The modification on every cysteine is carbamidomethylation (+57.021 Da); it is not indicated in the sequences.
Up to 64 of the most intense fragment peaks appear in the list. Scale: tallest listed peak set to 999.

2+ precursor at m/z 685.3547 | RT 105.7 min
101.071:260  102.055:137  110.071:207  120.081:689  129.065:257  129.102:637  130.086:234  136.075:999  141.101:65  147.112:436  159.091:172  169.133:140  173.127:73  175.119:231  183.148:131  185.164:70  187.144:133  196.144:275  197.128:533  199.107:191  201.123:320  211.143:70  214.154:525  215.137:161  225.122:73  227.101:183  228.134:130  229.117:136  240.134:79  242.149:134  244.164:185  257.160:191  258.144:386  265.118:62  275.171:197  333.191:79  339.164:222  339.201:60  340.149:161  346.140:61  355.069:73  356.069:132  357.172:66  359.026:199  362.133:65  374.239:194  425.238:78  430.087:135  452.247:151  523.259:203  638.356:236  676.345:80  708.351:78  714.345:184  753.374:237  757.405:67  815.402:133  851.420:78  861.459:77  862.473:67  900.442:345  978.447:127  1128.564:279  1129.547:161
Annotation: 147.11 -> y1; 275.17 -> y2; 374.24 -> y3; 753.37 -> y6; 900.44 -> y7; 242.15 -> b2; 357.17 -> b3; 129.10 -> y1-H2O; 130.09 -> y1-NH3; 257.16 -> y2-H2O; 258.14 -> y2-NH3; 225.12 -> b2-NH3; 339.16 -> b3-H2O; 340.15 -> b3-NH3; 452.25 -> b4-H2O; 714.35 -> b6-H2O; 978.45 -> b8-H2O; 101.07 -> a1; 214.15 -> a2; 676.35 -> prec-H2O²⁺; 201.12 -> int ID-CO; 228.13 -> int VQ; 229.12 -> int ID; 265.12 -> int TY; 120.08 -> imm F; 136.08 -> imm Y
Proposed peptide: QIDLFDTYVQK
Certainty: confident
Alternative assignments: nothing close
Modifications: none
Calculated monoisotopic mass: 1368.6925 Da
Precursor error: +1.7 ppm
Protein: Transcription elongation factor, mitochondrial (MEDL_20937, A0A8S3RD61)
Protein's organism: Mytilus edulis
Order taken from the database: Q1-I2, D6-Y8

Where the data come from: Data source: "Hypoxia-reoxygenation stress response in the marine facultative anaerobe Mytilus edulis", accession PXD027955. Sampled organism(s): Mytilus edulis. The sample: material: digestive gland mitochondria; extract: phosphoprotein enrichment; treatment: normoxic control. The protease here was trypsin. Acquisition was done on Q Exactive.